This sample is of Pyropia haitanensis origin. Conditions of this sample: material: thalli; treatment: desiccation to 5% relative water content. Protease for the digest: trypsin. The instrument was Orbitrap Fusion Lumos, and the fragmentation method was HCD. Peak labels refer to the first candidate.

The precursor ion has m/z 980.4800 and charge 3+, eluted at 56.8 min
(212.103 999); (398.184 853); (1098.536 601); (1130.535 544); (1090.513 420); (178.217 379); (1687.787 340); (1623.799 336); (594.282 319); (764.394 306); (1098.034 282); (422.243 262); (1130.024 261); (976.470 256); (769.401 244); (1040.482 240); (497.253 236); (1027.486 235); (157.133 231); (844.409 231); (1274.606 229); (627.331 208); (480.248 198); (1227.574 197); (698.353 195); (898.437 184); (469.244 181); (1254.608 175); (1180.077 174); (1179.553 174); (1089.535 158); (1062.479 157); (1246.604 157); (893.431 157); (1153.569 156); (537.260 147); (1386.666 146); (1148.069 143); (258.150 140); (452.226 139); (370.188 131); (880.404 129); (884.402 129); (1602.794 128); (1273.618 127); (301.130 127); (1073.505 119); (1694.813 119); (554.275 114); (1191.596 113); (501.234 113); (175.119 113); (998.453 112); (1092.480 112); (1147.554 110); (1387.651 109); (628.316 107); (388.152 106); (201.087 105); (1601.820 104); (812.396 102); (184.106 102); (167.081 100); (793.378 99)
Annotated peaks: 258.15 (y2-NH3); 398.18 (internal PNW); 422.24 (y3); 497.25 (internal VPNW); 537.26 (y4); 594.28 (y5); 764.39 (y7); 893.43 (y8); 976.47 (y9-CH4SO); 1040.48 (y9); 1090.51 (b11); 1098.03 (y22-CH4SO 2+); 1098.54 (y22-CH4SO 2+ M+1); 1130.02 (y22 2+); 1130.54 (y22 2+ M+1); 1153.57 (y10); 1254.61 (y11); 1274.61 (b13); 1601.82 (y15-CH4SO)
Suggested sequence: AVPNWIGGSADLAPSNLTIM[+15.9949]EGLGDFQK + a sodium ion in place of a proton (+21.982 Da) (site open)
Est. probability: 40%
Precursor neutral mass: 2938.418 Da